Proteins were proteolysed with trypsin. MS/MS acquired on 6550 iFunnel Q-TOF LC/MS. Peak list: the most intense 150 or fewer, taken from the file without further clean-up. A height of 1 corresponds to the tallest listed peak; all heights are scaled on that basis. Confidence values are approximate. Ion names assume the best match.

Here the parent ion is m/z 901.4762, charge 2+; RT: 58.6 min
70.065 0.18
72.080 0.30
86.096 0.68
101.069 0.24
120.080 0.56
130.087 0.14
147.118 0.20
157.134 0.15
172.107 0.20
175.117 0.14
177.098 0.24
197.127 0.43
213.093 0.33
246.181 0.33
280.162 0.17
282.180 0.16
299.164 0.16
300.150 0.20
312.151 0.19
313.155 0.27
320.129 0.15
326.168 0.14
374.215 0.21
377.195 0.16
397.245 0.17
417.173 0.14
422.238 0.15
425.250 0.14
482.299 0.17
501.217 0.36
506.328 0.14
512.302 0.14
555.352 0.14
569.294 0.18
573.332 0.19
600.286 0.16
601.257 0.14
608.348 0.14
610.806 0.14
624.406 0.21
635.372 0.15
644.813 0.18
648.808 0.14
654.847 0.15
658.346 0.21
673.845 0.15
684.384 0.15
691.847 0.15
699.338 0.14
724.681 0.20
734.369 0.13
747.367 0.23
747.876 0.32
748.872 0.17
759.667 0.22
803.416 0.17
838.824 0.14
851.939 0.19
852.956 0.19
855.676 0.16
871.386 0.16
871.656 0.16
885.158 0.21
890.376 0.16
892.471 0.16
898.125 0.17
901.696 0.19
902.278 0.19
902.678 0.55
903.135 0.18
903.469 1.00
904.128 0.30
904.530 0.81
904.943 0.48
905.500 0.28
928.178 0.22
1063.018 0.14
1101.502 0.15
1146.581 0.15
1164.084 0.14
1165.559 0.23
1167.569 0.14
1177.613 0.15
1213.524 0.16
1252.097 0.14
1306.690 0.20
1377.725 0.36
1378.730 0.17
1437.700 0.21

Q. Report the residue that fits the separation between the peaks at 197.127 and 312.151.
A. The gap is 115.024, which matches aspartate (D), residue mass 115.027.

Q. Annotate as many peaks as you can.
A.
246.181	y2
506.328	y4
635.372	y5
1377.725	y13
803.416	y15++
851.939	y16++
197.127	b2
312.151	b3
569.294	b6
1167.569	b12
130.087	y1-NH3
892.471	precursor-H2O++
300.150	int. GEI
326.168	int. PDI
70.065	imm(P)
72.080	imm(V)
86.096	imm(L/I)
120.080	imm(F)
1378.730	y13 isotope

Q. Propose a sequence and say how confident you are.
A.
#1 VPDIGSGEGEIIELFVK - 0.99

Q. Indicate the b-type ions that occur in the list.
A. b2, b3, b6 and b12.